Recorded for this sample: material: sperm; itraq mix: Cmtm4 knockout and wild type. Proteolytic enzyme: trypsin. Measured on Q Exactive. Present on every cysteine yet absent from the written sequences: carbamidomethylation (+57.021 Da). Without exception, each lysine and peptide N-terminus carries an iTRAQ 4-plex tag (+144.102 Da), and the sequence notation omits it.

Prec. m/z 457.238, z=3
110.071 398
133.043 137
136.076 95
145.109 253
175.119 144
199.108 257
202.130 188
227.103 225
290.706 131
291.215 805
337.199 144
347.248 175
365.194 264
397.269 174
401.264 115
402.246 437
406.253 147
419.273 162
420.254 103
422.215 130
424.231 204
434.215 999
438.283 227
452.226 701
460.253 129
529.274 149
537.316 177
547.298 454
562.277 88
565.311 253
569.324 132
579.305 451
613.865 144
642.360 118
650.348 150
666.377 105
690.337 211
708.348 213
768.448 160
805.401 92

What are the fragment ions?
{"291.215": "y1 +K", "419.273": "y2 +Q", "579.305": "y3 +C", "708.348": "y4 +E", "805.401": "y5 +P", "202.130": "b1 +G", "365.194": "b2 +Y", "452.226": "b3 +S", "565.311": "b4 +I", "401.264": "y2-H2O", "402.246": "y2-NH3", "562.277": "y3-NH3", "690.337": "y4-H2O", "434.215": "b3-H2O", "547.298": "b4-H2O", "337.199": "a2", "424.231": "a3", "537.316": "a4", "199.108": "internal-PE-CO", "227.103": "internal-PE", "133.043": "Imm-C(cam)", "136.076": "Imm-Y", "145.109": "intact tag"}

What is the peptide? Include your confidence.
GYSIPECQK (99%)

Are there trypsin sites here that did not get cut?
None were missed.

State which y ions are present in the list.
y1, y2, y3, y4 and y5.

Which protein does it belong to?
Citrate synthase, mitochondrial (Cs, Q9CZU6), residues 95 to 103; number of other genes with the same peptide: 1.